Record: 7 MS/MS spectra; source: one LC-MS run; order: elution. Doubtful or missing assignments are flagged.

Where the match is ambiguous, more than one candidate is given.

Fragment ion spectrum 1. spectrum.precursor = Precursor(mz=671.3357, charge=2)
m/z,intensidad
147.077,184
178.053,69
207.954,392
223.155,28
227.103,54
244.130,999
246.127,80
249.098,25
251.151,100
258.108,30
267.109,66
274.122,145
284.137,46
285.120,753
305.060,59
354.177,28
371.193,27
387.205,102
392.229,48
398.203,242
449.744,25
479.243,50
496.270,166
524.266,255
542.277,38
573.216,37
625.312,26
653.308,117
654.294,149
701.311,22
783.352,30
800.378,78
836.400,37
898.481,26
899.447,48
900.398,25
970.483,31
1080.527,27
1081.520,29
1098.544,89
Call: VKDEN(+0.98)NVVAQPQ
Assignment confidence: favoured, 65%
Competing matches: VKDENN(+0.98)VVAQPQ, outside chance, 30%
The fragments leave the site open.
Assignments (first sequence): y(1) 147.08, y(2)-NH3 227.10, y(2) 244.13, y(3)-H2O 354.18, b(6) 701.31, b(7)-NH3 783.35, b(7) 800.38, b(8) 899.45, b(9) 970.48, b(10)-H2O 1080.53, b(10)-NH3 1081.52, b(10) 1098.54

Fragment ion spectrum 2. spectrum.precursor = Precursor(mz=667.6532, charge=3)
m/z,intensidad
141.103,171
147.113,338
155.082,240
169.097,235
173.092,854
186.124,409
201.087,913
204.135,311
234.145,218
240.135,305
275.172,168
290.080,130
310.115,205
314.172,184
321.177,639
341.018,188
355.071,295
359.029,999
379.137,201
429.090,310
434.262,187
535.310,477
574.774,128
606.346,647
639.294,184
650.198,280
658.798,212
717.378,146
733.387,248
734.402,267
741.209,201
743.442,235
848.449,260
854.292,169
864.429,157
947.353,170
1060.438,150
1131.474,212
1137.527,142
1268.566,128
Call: AELAK(+57.02)YMC(+57.02)ENQATISSK
Assignment confidence: favoured, 70%
Assignments: y(1) 147.11, a(2) 173.09, b(2) 201.09, y(2) 234.15, int(C(+57.02)E) 290.08, b(3) 314.17, y(3) 321.18, y(4) 434.26, y(5) 535.31, y(6) 606.35, y(7)-NH3 717.38, b(6) 733.39, y(7) 734.40, y(8) 848.45, b(7) 864.43, y(10) 1137.53, y(11) 1268.57

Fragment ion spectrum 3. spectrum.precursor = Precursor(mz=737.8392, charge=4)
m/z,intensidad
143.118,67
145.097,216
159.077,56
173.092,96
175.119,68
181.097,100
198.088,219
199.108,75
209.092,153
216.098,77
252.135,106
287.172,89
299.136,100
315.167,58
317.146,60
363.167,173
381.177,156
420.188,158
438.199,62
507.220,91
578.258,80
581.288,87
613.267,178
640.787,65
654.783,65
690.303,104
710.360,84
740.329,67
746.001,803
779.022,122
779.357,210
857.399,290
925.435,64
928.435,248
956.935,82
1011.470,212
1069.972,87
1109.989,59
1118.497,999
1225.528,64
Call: EPATGSAVPAQSRPC(+57.02)VDC(+57.02)HAFEFMQR
Assignment confidence: probable, 90%
Assignments: int(AT-CO) 145.10, int(TG) 159.08, int(AT) 173.09, y(1) 175.12, int(QS-H2O) 198.09, a(2) 199.11, b(2)-H2O 209.09, int(QS) 216.10, int(GSAV) 315.17, int(ATGS) 317.15, b(4)-H2O 381.18, b(5)-H2O 438.20, y(4) 581.29, y(9)++ 613.27, y(18)+++ 746.00, y(19)+++ 779.02, y(19)+++ 13C 779.36, y(6) 857.40, y(7) 928.44, y(17)++ 1069.97, y(18)-NH3++ 1109.99, y(18)++ 1118.50, y(9) 1225.53

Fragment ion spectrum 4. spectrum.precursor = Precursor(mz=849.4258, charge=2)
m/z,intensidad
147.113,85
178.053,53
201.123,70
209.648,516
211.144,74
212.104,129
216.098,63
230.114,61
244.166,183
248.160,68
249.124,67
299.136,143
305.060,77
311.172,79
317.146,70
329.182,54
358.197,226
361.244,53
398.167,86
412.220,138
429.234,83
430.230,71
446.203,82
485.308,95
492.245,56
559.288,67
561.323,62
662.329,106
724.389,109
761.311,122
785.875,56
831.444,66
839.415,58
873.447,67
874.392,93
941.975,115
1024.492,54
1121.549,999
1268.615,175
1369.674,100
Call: unidentified

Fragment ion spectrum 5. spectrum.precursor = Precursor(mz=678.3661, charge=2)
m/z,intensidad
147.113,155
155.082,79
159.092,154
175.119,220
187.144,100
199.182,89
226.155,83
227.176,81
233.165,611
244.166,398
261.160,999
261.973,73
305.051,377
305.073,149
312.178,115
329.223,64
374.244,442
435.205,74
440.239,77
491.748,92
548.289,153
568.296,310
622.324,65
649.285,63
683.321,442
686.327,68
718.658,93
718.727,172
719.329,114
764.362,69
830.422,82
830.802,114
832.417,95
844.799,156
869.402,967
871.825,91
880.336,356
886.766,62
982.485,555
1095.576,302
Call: LFLLWDQQHR
Assignment confidence: secure, 99%
Assignments: imm(W) 159.09, y(1) 175.12, int(LL-CO) 199.18, int(LL) 227.18, a(2) 233.17, b(2) 261.16, y(2) 312.18, b(3) 374.24, y(6)++ 435.21, y(3) 440.24, y(7)++ 491.75, y(8)++ 548.29, y(4) 568.30, y(5) 683.32, y(6) 869.40, y(7) 982.49, y(8) 1095.58

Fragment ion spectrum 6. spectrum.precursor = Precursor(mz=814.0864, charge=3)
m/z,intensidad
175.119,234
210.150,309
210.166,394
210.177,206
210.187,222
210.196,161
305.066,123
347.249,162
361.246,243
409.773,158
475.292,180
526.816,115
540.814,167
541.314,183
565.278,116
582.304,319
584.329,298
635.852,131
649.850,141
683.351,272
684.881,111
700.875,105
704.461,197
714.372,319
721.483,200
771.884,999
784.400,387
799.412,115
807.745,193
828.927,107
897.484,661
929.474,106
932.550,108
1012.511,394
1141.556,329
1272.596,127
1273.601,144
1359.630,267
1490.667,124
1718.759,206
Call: RRPVIVPMMSMEDLTTPYFR with an M+1 precursor
Assignment confidence: secure, 99%
Assignments: y(1) 175.12, b(6)++ 361.25, b(7)++ 409.77, b(8)++ 475.29, b(9)++ 540.81, b(9)++ 13C 541.31, y(4)-NH3 565.28, y(4) 582.30, b(10)++ 584.33, b(11)++ 649.85, y(5) 683.35, b(6)-NH3 704.46, b(12)++ 714.37, b(6) 721.48, b(13)++ 771.88, y(6) 784.40, precursor-H2O+++ 807.75, y(7) 897.48, b(16)++ 929.47, b(8)-NH3 932.55, y(8) 1012.51, y(9) 1141.56, y(10) 1272.60, y(10) 13C 1273.60, y(11) 1359.63, y(12) 1490.67, y(14) 1718.76

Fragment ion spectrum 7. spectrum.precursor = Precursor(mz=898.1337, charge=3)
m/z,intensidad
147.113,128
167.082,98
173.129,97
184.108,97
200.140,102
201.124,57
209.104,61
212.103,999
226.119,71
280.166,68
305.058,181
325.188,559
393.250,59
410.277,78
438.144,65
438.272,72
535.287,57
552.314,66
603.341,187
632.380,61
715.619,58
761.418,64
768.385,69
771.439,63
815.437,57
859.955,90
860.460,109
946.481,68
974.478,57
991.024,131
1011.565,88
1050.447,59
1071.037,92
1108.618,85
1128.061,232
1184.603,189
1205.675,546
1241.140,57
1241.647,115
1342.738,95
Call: PNILNC(+57.02)YVTQFHPPHIEIQMLK
Assignment confidence: secure, 99%
Assignments: y(1) 147.11, int(VT-CO) 173.13, a(2) 184.11, int(VT) 201.12, b(2) 212.10, b(3) 325.19, a(4) 410.28, int(NC(+57.02)Y) 438.14, b(4) 438.27, b(5)-NH3 535.29, b(5) 552.31, y(10)++ 603.34, y(5) 632.38, y(6) 761.42, y(14)++ 859.96, y(14)++ 13C 860.46, a(8) 946.48, b(8) 974.48, y(16)++ 991.02, y(8) 1011.57, y(17)++ 1071.04, y(9) 1108.62, y(18)++ 1128.06, y(19)++ 1184.60, y(10) 1205.68, y(20)++ 1241.14, y(20)++ 13C 1241.65, y(11) 1342.74

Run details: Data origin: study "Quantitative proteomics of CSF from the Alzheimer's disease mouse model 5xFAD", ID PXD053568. Sample origin: Mus musculus. Peptides were generated by digestion with trypsin. Acquisition: HCD on Q Exactive HF.